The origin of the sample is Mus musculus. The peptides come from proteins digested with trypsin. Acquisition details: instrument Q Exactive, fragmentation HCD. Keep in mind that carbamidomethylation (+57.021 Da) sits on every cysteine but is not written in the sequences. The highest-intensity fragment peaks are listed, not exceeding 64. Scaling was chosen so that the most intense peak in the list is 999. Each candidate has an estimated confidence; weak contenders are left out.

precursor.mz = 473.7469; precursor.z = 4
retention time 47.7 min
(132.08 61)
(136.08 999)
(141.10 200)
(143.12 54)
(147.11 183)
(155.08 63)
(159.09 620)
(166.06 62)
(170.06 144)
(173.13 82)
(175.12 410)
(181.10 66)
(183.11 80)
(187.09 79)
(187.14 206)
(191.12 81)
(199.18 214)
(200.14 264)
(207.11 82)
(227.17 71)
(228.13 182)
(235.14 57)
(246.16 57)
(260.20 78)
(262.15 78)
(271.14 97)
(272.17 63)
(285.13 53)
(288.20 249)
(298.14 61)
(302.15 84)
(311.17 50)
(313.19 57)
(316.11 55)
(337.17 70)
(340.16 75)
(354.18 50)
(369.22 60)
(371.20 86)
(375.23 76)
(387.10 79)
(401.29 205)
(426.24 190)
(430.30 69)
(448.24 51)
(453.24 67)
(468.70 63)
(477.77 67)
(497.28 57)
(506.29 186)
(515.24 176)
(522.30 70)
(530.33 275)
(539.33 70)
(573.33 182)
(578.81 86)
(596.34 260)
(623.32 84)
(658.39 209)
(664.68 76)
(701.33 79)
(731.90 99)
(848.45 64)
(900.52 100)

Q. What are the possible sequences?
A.
#1 AKDEAWYQK[GG]QELLR: 99%

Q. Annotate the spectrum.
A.
136.08 imm(Y)
159.09 imm(W)
175.12 y1
183.11 b2-NH3
199.18 internal LL-CO
200.14 b2
227.17 internal LL
288.20 y2
298.14 b3-NH3
316.11 internal DEA
401.29 y3
506.29 y7-NH3²⁺
515.24 b5
530.33 y4
658.39 y5
701.33 b6
900.52 y6

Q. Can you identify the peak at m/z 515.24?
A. m/z 515.24 is b5: the first 5 residues (AKDEA), charge 1+.

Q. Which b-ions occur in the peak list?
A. b2, b5 and b6.

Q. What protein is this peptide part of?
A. TBC1 domain family member 31 (Tbc1d31, Q6NXY1), residues 721 to 734.

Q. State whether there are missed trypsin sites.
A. Missed after K2; count 1.